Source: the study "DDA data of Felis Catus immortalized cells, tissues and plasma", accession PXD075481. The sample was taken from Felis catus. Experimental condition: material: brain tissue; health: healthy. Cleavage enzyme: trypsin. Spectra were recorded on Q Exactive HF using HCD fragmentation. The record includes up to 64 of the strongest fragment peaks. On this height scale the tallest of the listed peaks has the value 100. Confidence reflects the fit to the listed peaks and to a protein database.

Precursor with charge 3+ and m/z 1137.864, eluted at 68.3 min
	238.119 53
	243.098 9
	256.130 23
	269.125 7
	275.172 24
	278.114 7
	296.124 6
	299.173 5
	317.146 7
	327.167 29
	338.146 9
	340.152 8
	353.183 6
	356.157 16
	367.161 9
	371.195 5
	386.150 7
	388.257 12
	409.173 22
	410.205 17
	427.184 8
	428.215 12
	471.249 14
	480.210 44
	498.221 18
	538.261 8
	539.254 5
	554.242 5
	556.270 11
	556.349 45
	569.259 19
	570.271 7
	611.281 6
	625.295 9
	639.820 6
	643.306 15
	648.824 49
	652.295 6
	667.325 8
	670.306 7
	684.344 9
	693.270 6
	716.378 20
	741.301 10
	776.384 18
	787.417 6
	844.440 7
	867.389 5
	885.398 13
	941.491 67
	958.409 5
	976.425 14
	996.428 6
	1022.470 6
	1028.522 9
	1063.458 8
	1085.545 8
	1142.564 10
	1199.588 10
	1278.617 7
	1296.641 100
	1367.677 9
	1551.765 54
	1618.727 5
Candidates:
#1 (+42.01)-AEPSAATQSPSVSSSSSGAEPSAPGGGSPGAC(+57.02)PALGAK (confidence 99%)
Bonds covered: 21 of 37
Annotated peaks:
PSA-H2O internal	238.119
b2	243.098
PSA internal	256.130
PGGG internal	269.125
y3	275.172
TQS internal	317.146
PSAA internal	327.167
b3	340.152
PSAP internal	353.183
PGGGS internal	356.157
SPSV internal	371.195
PGAC(+57.02) internal	386.150
y4	388.257
b4-H2O	409.173
PSAPG internal	410.205
b4	427.184
PSAAT internal	428.215
y10^2	471.249
b5-H2O	480.210
b5	498.221
PGAC(+57.02)PA internal	554.242
y6	556.349
b6	569.259
y15-H2O^2	639.820
y15^2	648.824
b7-H2O	652.295
b7	670.306
y16^2	684.344
y7	716.378
y18^2	776.384
y8	787.417
y9	844.440
b9-H2O	867.389
b9	885.398
y10	941.491
y11	1028.522
y12	1085.545
y13	1142.564
y14	1199.588
y15	1296.641
y16	1367.677
y18	1551.765